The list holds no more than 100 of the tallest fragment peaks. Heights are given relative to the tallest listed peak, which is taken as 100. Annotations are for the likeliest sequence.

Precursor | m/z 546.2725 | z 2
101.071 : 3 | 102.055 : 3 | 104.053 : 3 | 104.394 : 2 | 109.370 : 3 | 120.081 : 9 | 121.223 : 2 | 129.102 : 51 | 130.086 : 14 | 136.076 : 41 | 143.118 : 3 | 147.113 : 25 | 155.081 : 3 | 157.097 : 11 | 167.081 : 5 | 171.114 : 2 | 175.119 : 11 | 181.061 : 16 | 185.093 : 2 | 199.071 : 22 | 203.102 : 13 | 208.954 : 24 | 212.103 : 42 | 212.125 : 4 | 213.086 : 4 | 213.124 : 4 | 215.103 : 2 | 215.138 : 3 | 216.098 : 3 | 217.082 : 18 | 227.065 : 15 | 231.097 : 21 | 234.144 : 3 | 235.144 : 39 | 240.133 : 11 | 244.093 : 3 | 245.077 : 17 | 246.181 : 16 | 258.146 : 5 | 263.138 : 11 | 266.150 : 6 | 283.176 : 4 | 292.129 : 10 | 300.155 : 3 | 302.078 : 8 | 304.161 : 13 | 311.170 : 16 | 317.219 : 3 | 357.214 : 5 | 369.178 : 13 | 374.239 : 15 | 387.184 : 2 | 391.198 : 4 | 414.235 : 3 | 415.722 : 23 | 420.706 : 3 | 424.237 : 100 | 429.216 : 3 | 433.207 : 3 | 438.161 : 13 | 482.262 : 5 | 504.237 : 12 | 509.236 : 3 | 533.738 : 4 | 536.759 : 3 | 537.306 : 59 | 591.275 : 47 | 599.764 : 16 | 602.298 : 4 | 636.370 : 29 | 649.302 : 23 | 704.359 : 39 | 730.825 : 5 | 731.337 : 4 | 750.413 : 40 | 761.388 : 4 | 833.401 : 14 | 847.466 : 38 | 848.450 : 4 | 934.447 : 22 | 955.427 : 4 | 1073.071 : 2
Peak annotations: 101.071 -> immonium Q, 102.055 -> a1, 129.102 -> y1-H2O, 130.086 -> y1-NH3, 136.076 -> immonium Y, 147.113 -> y1, 185.093 -> DP-CO internal, 212.103 -> PN internal, 213.086 -> DP internal, 217.082 -> a2, 227.065 -> b2-H2O, 235.144 -> VY-CO internal, 245.077 -> b2, 246.181 -> y2, 263.138 -> VY internal, 292.129 -> YQ internal, 311.170 -> PNV internal, 357.214 -> y3-NH3, 374.239 -> y3, 391.198 -> VYQ internal, 415.722 -> y7-NH3++, 424.237 -> y7++, 438.161 -> b4-H2O, 537.306 -> y4, 602.298 -> PNVYQ internal, 636.370 -> y5, 750.413 -> y6, 847.466 -> y7
First choice: EDPNVYQVK (99%)
Modifications: none
Error: +0.9 ppm
Explained intensity: 59%
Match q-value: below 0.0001
Order not shown by the fragments: E1-D2
Probably co-isolated: GVTELSAEER (2+, m/z 545.77): 157.097 -> b2, 175.119 -> y1, 258.146 -> b3, 304.161 -> y2, 433.207 -> y3, 504.237 -> y4, 591.275 -> y5, 704.359 -> y6, 833.401 -> y7, 934.447 -> y8

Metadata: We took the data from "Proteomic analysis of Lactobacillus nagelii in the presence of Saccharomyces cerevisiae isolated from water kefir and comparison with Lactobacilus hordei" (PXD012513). Experimental condition: organism: Liquorilactobacillus hordei; strain: TMW 1.1822; material: whole culture cells; treatment: none (single culture); time: 10 hour; medium: water kefir medium. Cleavage enzyme: trypsin. MS instrument: Q Exactive HF | fragmentation: HCD.